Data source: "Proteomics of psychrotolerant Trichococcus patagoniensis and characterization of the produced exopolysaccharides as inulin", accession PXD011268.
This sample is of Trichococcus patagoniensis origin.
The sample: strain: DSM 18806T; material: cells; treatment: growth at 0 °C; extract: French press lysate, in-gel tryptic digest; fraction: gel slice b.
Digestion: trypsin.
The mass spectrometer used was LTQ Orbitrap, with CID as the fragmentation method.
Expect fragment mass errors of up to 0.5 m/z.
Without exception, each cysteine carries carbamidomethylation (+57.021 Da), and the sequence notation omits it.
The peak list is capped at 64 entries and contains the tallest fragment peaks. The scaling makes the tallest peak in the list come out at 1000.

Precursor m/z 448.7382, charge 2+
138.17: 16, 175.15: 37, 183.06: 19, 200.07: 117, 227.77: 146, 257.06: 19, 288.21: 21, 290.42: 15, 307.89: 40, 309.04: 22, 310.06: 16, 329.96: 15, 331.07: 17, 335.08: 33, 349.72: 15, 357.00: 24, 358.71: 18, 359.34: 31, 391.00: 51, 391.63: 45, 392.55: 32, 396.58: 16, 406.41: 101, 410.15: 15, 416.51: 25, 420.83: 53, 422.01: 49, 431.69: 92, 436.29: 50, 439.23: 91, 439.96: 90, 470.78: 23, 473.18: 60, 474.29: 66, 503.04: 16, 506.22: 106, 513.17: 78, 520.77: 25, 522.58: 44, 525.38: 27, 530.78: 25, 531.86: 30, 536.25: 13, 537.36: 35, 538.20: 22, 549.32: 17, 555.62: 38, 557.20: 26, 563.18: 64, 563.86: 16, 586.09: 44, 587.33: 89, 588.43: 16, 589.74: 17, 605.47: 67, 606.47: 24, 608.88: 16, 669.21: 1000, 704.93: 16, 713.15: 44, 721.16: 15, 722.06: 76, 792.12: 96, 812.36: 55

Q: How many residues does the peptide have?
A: 7 residues in total.

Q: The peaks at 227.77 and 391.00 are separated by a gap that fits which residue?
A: The step is 163.23; tyrosine (Y) has residue mass 163.06 and matches it.

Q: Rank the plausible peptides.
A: NLYM(+15.99)AIR
How sure: 99%

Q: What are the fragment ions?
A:
y1: 175.15
a2: 200.07
b2: 227.77
y2: 288.21
b3: 391.00
y4: 506.22
y5: 669.21

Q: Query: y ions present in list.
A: y1, y2, y4 and y5.

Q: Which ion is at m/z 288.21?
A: It is y2 at m/z 288.21: the last 2 residues (IR), charge 1+.

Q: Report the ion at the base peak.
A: m/z 669.21 represents y5, namely the last 5 residues (YMAIR), charge 1+.

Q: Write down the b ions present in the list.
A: b2 and b3.